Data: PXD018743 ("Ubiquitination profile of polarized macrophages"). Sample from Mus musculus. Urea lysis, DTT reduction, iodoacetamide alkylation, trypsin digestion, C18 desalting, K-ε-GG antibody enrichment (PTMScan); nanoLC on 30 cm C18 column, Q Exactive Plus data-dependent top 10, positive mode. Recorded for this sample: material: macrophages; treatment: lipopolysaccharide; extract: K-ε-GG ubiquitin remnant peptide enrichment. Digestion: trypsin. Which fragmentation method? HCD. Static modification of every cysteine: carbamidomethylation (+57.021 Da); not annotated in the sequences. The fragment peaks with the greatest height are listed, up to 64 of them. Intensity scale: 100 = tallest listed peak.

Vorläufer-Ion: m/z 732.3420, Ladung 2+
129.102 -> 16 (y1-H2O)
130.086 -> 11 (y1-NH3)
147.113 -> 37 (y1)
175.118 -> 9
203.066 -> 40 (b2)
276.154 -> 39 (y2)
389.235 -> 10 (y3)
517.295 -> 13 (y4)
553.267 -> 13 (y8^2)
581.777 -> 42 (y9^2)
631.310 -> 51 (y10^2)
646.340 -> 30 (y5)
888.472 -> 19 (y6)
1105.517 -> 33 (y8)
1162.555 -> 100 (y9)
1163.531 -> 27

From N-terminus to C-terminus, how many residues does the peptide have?
Length: 12 residues.

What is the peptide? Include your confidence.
{"SDVGGCK[GG]EQIEK": "secure"}

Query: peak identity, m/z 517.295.
At m/z 517.295: y4, corresponding to the last 4 residues (QIEK), charge 1+.

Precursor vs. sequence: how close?
m/z calculated: 732.3434. Resulting error: -1.9 ppm.

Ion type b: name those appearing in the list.
b2.

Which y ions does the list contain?
y1, y2, y3, y4, y5, y6, y8, y9 and y10.